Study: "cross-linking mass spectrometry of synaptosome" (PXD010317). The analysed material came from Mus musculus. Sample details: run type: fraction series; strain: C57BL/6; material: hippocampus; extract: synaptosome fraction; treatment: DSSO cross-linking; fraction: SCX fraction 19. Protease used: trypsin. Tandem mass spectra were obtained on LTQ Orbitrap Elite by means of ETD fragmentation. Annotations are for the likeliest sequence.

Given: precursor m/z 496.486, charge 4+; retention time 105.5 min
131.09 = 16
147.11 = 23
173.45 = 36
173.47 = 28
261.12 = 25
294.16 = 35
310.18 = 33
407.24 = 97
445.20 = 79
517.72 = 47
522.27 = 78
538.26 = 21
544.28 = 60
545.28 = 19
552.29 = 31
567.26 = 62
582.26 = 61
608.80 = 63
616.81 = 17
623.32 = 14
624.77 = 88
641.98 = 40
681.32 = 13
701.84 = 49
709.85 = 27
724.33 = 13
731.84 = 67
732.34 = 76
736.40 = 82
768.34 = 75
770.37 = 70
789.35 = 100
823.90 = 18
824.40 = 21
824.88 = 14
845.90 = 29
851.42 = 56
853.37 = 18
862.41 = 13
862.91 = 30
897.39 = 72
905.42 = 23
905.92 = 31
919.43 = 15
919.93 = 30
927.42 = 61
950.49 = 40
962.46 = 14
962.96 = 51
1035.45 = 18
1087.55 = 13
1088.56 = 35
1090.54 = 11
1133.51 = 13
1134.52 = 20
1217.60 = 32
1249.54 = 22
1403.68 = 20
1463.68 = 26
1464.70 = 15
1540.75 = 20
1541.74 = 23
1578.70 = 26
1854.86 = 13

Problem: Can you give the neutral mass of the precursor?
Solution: Multiplying (m/z − 1.00728) by 4 gives a neutral mass of 1981.915 Da.

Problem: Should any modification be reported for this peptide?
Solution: The answer is no.

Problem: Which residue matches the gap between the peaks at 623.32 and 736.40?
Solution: The gap amounts to 113.08; the matching residue is leucine or isoleucine (L/I) at residue mass 113.08.

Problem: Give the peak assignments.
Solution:
m/z 131.09: z1
m/z 147.11: y1
m/z 261.12: c2
m/z 294.16: z2
m/z 310.18: y2
m/z 407.24: z3
m/z 445.20: c4
m/z 517.72: c8^2+
m/z 522.27: z4
m/z 544.28: z9^2+
m/z 567.26: c9^2+
m/z 582.26: c5
m/z 608.80: z10^2+
m/z 623.32: z5
m/z 624.77: c10^2+
m/z 681.32: c11^2+
m/z 701.84: z11^2+
m/z 731.84: c12^2+
m/z 732.34: c12^2+ 13C
m/z 736.40: z6
m/z 768.34: c6
m/z 770.37: z12^2+
m/z 789.35: c13^2+
m/z 845.90: c14^2+
m/z 851.42: z7
m/z 862.41: z14^2+
m/z 897.39: c7
m/z 919.43: z15^2+
m/z 919.93: z15^2+ 13C
m/z 927.42: c15^2+
m/z 950.49: z8
m/z 1087.55: z9
m/z 1088.56: z9+H
m/z 1133.51: c9
m/z 1217.60: z10+H
m/z 1403.68: z11+H
m/z 1540.75: z12+H
m/z 1541.74: z12+H 13C

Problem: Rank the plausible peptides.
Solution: ENSPHWEHVDLTDIYK (prob. 99%)

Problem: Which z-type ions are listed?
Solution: z1, z2, z3, z4, z5, z6, z7, z8, z9, z10, z11, z12, z14 and z15.

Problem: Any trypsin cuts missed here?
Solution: No.

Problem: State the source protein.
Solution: Glutamate receptor ionotropic, NMDA 2B (Grin2b, Q01097), residues 1141 to 1156.